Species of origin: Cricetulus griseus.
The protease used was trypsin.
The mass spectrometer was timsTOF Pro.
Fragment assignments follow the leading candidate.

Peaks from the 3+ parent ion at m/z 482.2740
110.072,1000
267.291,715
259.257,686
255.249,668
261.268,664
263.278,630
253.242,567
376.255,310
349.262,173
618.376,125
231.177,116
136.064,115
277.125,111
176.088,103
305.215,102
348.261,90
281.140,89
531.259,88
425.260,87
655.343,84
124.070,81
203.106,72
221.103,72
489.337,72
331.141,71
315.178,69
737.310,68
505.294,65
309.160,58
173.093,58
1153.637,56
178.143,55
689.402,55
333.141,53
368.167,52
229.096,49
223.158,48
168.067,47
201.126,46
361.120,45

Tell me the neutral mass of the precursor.
The calculation (m/z − 1.00728) × 3 returns 1443.800 Da.

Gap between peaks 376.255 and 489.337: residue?
The two peaks differ by 113.082; this matches leucine or isoleucine (L/I), residue mass 113.084.

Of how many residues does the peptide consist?
It contains 10 residues.

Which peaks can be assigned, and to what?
{"imm(H)": 110.072, "whole tag": 305.215, "a1": 348.261, "b1": 376.255, "y3": 425.260, "b2": 489.337, "b3": 618.376, "y5": 655.343, "b4": 689.402}

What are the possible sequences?
[+304.2071]-ALEATTEHIR
Certainty: 0.99

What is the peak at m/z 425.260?
For m/z 425.260, the assignment is y3: the last 3 residues (HIR), charge 1+.

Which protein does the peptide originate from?
Talin 1 (Tln1, A0A8C2QN44), residues 2145 to 2154 (not unique: other genes encoding it, 1).